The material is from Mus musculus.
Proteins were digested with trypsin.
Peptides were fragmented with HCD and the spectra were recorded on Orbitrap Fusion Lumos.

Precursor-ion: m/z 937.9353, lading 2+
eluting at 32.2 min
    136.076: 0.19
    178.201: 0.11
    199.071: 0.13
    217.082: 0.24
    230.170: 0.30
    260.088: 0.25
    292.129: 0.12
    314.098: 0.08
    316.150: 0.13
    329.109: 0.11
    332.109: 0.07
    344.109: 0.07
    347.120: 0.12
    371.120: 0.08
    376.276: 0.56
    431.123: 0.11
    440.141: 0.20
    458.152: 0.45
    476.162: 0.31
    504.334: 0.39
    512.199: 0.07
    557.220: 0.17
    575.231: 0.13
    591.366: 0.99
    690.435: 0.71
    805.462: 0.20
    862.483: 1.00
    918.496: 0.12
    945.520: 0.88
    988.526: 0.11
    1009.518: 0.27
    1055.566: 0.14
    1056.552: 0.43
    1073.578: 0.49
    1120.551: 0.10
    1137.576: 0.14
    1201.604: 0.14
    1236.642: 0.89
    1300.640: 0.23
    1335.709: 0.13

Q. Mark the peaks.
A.
Imm-Y	136.076
int(SE-H2O)	199.071
int(SE)	217.082
whole tag	230.170
b3+	260.088
int(YQ)	292.129
int(DSE-H2O)	314.098
int(SEV)	316.150
b4-H2O+	329.109
int(DSE)	332.109
b4+	347.120
y1+	376.276
b5-H2O+	458.152
b5+	476.162
y2+	504.334
b6-H2O+	557.220
b6+	575.231
y3+	591.366
y4+	690.435
y5+	805.462
y6+	862.483
y7-CH4SO+	945.520
y7+	1009.518
y8-CH4SO+	1073.578
y8-NH3+	1120.551
y8+	1137.576
y9-CH4SO+	1236.642
y9+	1300.640
y10-CH4SO+	1335.709

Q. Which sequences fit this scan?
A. SGDSEVYQM[Oxidation]GDVSQK[TMT6plex]
Probability: 0.99

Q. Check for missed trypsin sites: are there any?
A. No missed sites.